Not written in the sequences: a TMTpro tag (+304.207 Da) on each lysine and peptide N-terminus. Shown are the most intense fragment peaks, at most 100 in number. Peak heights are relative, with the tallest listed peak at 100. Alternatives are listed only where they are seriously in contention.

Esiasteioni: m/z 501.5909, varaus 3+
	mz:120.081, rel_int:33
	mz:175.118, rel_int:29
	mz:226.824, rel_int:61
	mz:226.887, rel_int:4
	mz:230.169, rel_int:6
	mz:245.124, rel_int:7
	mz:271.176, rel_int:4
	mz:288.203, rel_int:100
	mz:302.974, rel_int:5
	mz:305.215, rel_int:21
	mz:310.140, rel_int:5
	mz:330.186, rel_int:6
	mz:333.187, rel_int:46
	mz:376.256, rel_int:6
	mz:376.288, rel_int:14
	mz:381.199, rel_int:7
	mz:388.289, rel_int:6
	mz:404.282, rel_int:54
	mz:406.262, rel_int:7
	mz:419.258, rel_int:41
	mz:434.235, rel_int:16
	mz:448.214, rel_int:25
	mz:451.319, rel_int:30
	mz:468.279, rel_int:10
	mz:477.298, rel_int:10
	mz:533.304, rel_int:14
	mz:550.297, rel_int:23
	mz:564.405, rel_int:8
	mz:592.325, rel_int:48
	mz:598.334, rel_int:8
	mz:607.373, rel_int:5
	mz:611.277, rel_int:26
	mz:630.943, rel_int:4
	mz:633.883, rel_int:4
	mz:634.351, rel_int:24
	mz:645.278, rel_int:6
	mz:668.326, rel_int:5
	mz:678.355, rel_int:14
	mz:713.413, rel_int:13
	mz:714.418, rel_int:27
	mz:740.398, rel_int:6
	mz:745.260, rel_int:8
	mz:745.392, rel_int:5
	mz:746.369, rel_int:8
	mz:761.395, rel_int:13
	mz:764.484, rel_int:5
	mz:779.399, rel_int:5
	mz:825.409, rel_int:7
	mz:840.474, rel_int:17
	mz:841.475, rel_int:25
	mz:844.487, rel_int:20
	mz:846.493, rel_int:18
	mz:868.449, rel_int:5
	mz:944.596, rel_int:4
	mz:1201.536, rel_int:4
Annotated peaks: 175.118 is y(1) +R | 333.187 is y(3) +TG | 448.214 is y(4) +N(deam) | 611.277 is y(5) +Y | 825.409 is y(7) +TL | 419.258 is b(1) +N | 550.297 is b(2) +M | 678.355 is b(3) +Q | 779.399 is b(4) +T | 761.395 is b(4)-H2O | 305.215 is intact tag
Leading candidate: NMQTLYN(deam)TGR
Estimated confidence: confident
Modifications: deamidation on N7 | Elemental formula: C57[13C]7H104N16[15N]2O21S | Calculated monoisotopic mass: 1501.7520 Da | Precursor error: -0.7 ppm | Share of listed intensity explained: 27% | Bonds covered: 8 of 9 | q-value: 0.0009 | Observed mass: 1501.751 Da | Order taken from the database: T8-G9

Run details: The enzyme used for digestion was trypsin. MS instrument: Orbitrap Fusion Lumos.